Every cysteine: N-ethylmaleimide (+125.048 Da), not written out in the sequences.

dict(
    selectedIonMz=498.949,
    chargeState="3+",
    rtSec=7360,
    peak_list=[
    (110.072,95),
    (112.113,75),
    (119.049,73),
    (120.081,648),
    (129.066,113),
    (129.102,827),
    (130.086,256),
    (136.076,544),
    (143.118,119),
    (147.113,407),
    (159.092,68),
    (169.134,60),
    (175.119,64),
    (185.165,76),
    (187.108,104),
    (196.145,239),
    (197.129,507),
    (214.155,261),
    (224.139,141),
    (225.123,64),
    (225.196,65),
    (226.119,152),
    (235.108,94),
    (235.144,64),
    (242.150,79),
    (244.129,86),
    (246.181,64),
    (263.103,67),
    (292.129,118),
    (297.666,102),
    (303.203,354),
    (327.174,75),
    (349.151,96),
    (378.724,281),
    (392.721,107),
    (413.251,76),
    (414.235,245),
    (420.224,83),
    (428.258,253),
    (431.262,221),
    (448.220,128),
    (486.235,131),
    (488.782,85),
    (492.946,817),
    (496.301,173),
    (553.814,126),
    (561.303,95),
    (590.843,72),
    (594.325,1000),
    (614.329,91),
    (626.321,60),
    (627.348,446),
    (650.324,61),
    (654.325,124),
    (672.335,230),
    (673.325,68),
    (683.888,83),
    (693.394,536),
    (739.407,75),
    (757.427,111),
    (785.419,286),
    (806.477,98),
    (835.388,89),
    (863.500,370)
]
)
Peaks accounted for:
| m/z | ion |
|---|---|
| 147.113 | y_1 +K |
| 246.181 | y_2 +V |
| 303.203 | y_3 +G |
| 431.262 | y_4 +Q |
| 594.325 | y_5 +Y |
| 297.666 | y_5(2+) |
| 693.394 | y_6 +V |
| 806.477 | y_7 +L |
| 863.500 | y_8 +G |
| 496.301 | y_9(2+) +K |
| 553.814 | y_10(2+) +D |
| 627.348 | y_11(2+) +F |
| 683.888 | y_12(2+) +L |
| 242.150 | b_2 +QL |
| 129.102 | y_1-H2O |
| 130.086 | y_1-NH3 |
| 413.251 | y_4-H2O |
| 414.235 | y_4-NH3 |
| 224.139 | b_2-H2O |
| 225.123 | b_2-NH3 |
| 486.235 | b_4-H2O |
| 614.329 | b_5-H2O |
| 672.335 | b_6-NH3 |
| 785.419 | b_7-NH3 |
| 392.721 | b_7-H2O(2+) |
| 214.155 | a_2 |
| 492.946 | precursor-H2O(3+) |
| 235.108 | int(FD-CO) |
| 244.129 | int(DK) |
| 263.103 | int(FD) |
| 292.129 | int(YQ) |
| 349.151 | int(YQG) |
| 448.220 | int(FDKG) |
| 120.081 | immonium F |
| 136.076 | immonium Y |
Best match: QLFDKGLVYQGVK
Certainty: secure
Elemental formula: C70H111N17O19; Theoretical neutral mass: 1493.8242 Da; Matched intensity: 73%; Bond coverage: 12 of 12; Species: Drosophila melanogaster; Stretches of unproven order: none

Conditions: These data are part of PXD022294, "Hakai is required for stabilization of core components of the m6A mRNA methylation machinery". The biological source of the sample is Drosophila melanogaster. Digestion was done with trypsin. The spectra come from Q Exactive Plus, and fragmentation was by HCD.